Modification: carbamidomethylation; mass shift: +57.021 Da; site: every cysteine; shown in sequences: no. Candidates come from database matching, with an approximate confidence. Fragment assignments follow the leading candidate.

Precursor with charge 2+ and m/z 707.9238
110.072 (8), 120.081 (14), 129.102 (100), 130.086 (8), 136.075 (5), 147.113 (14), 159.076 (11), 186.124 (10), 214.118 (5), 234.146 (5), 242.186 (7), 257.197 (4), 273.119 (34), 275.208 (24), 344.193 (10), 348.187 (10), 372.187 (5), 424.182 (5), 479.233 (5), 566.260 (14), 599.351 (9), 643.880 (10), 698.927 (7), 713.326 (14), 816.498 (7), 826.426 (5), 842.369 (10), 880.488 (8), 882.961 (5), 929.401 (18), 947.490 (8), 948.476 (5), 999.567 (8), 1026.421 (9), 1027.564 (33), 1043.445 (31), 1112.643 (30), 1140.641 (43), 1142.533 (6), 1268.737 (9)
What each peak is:
147.113  y1
275.208  y2
816.498  y7
599.351  b5
880.488  b8
1027.564  b9
1140.641  b10
1268.737  b11
129.102  y1-H2O
130.086  y1-NH3
257.197  y2-H2O
999.567  a9
1112.643  a10
120.081  imm(F)
Hits:
#1 VTLREPPSFIKK [high]
PTMs: none
Chemical formula: C66H111N17O17
Monoisotopic mass: 1413.8344 Da
Mass error: -0.9 ppm
Share of listed intensity explained: 54%
Cleavages seen: 5 of 11
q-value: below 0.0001
Taxon: Mus musculus
Probably mixed in: TGNVNSEFSMNSK, 2+, precursor 707.82. Ions: b2 159.076, y2 234.146, b3 273.119, y3 348.187, b4 372.187, y5 566.260, y6 713.326, y7 842.369, y8 929.401, y9 1043.445

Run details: The sample material stems from Mus musculus. The protease used was trypsin. The measurements used Q Exactive HF as the mass spectrometer and HCD for fragmentation.